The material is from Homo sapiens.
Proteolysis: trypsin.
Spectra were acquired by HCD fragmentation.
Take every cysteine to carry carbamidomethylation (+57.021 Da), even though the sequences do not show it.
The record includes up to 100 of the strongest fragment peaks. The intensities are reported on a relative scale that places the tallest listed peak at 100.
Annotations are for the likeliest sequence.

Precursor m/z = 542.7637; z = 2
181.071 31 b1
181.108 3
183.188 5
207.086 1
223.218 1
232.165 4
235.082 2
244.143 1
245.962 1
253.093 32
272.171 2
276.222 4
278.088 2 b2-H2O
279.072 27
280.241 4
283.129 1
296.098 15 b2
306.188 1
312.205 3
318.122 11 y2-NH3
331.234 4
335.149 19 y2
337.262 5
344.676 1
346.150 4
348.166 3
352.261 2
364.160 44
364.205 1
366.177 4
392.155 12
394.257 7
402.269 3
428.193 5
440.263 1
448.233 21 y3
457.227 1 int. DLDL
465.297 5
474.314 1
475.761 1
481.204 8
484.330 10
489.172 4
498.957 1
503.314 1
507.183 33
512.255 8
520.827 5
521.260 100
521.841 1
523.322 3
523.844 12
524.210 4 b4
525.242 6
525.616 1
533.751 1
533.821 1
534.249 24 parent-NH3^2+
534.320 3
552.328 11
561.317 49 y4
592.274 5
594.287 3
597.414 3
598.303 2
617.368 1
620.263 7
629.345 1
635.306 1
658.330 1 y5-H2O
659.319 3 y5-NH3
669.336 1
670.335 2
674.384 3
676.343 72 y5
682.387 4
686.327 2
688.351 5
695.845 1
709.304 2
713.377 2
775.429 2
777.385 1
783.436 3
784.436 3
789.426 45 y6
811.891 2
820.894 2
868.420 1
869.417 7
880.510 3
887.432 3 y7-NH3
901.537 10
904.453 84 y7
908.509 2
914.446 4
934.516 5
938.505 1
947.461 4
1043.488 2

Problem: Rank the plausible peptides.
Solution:
1. (+43.01)-HDLDLICR (firm)

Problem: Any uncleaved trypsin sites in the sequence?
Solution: None.

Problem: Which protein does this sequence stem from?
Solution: Serine/threonine-protein phosphatase PP1-alpha catalytic subunit (PPP1CA, P62136), residues 239 to 246; it is shared, with other genes numbering 2.

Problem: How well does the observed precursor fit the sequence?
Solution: Calc. m/z 542.7638, error -0.3 ppm.